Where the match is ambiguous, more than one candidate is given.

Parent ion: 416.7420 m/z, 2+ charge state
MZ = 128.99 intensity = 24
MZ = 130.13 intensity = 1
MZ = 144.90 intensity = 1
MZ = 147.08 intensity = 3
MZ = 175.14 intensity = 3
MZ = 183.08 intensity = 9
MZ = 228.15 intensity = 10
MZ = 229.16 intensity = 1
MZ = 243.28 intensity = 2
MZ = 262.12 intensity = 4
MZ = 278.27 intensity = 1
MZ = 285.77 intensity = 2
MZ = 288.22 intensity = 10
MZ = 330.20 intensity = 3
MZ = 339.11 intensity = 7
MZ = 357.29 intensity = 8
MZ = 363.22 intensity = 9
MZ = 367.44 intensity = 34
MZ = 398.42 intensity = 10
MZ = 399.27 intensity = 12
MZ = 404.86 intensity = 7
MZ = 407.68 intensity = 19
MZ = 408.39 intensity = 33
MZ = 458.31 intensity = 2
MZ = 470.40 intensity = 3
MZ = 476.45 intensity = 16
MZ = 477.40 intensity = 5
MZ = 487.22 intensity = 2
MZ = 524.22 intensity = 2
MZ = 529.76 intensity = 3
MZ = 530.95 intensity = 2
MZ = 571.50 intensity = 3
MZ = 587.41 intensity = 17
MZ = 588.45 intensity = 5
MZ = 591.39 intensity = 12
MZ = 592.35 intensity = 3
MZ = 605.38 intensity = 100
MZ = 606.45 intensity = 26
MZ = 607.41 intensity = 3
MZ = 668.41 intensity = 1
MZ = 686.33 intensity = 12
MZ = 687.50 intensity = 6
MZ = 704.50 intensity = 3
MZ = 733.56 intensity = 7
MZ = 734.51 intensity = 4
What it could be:
* VKEITDK, 99%
Theoretical neutral mass: 831.4702 Da | Precursor error: -0.9 ppm | Matched intensity: 65% | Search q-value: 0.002 | Precursor neutral mass: 831.469 Da
Fragment assignments:
MZ = 128.99 intensity = 24 label = unknown
MZ = 130.13 intensity = 1 label = unknown
MZ = 144.90 intensity = 1 label = unknown
MZ = 147.08 intensity = 3 label = y1+
MZ = 175.14 intensity = 3 label = unknown
MZ = 183.08 intensity = 9 label = unknown
MZ = 228.15 intensity = 10 label = b2+
MZ = 229.16 intensity = 1 label = unknown
MZ = 243.28 intensity = 2 label = unknown
MZ = 262.12 intensity = 4 label = y2+
MZ = 278.27 intensity = 1 label = unknown
MZ = 285.77 intensity = 2 label = unknown
MZ = 288.22 intensity = 10 label = unknown
MZ = 330.20 intensity = 3 label = unknown
MZ = 339.11 intensity = 7 label = b3-H2O+
MZ = 357.29 intensity = 8 label = b3+
MZ = 363.22 intensity = 9 label = y3+
MZ = 367.44 intensity = 34 label = y6++
MZ = 398.42 intensity = 10 label = unknown
MZ = 399.27 intensity = 12 label = unknown
MZ = 404.86 intensity = 7 label = unknown
MZ = 407.68 intensity = 19 label = prec-H2O++
MZ = 408.39 intensity = 33 label = unknown
MZ = 458.31 intensity = 2 label = y4-H2O+
MZ = 470.40 intensity = 3 label = b4+
MZ = 476.45 intensity = 16 label = y4+
MZ = 477.40 intensity = 5 label = y4+ isotope
MZ = 487.22 intensity = 2 label = unknown
MZ = 524.22 intensity = 2 label = unknown
MZ = 529.76 intensity = 3 label = unknown
MZ = 530.95 intensity = 2 label = unknown
MZ = 571.50 intensity = 3 label = b5+
MZ = 587.41 intensity = 17 label = y5-H2O+
MZ = 588.45 intensity = 5 label = unknown
MZ = 591.39 intensity = 12 label = unknown
MZ = 592.35 intensity = 3 label = unknown
MZ = 605.38 intensity = 100 label = y5+
MZ = 606.45 intensity = 26 label = y5+ isotope
MZ = 607.41 intensity = 3 label = unknown
MZ = 668.41 intensity = 1 label = b6-H2O+
MZ = 686.33 intensity = 12 label = b6+
MZ = 687.50 intensity = 6 label = b6+ isotope
MZ = 704.50 intensity = 3 label = unknown
MZ = 733.56 intensity = 7 label = y6+
MZ = 734.51 intensity = 4 label = unknown

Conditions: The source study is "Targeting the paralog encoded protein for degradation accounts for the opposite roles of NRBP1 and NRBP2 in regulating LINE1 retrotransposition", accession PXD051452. Derived from Homo sapiens. Experimental condition: strain: MCF-7; material: cells; extract: immunoprecipitate, in-gel trypsin digest. The proteins were cleaved with trypsin. Expect fragment mass errors of up to 0.5 m/z.